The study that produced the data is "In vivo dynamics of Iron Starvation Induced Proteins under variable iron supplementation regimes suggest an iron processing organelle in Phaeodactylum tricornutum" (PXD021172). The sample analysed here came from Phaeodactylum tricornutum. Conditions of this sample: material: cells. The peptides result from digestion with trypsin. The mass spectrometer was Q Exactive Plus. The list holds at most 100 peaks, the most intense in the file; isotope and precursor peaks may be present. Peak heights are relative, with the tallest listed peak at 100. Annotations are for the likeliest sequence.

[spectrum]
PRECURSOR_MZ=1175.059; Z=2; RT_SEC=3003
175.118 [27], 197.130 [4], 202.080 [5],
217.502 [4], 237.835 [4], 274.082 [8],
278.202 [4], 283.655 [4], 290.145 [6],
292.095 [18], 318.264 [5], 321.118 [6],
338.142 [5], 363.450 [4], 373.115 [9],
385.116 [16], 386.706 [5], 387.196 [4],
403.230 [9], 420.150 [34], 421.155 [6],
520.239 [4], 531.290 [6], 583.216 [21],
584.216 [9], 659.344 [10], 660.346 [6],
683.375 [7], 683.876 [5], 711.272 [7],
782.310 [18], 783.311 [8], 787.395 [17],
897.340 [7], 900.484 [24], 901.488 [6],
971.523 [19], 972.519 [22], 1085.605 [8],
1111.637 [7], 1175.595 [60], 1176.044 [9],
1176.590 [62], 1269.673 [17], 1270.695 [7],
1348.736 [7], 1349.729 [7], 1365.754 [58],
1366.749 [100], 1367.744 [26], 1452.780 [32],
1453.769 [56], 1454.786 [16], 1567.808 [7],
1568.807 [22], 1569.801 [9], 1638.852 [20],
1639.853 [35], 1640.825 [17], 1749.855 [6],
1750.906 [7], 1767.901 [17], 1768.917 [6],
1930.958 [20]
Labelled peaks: 175.118 is y1, 290.145 is y2, 403.230 is y3, 531.290 is y4, 659.344 is y5, 787.395 is y6, 900.484 is y7, 971.523 is y8, 1365.754 is y12, 683.375 is y12^2+, 1452.780 is y13, 1567.808 is y14, 1638.852 is y15, 292.095 is b2, 420.150 is b3, 583.216 is b4, 711.272 is b5, 782.310 is b6, 897.340 is b7, 1348.736 is y12-17, 1749.855 is y16-17, 274.082 is b2-18, 421.155 is b3 isotope, 584.216 is b4 isotope, 660.346 is y5 isotope, 683.876 is y12^2+ isotope, 783.311 is b6 isotope, 901.488 is y7 isotope, 972.519 is y8 isotope, 1349.729 is y12-17 isotope, 1639.853 is y15 isotope
Proposed peptides:
1. [Carbamidomethyl]-M[Oxidation]SQYQADSPPSLALQQQIDR (prob. 75%)
2. another sequence or form (prob. 25%)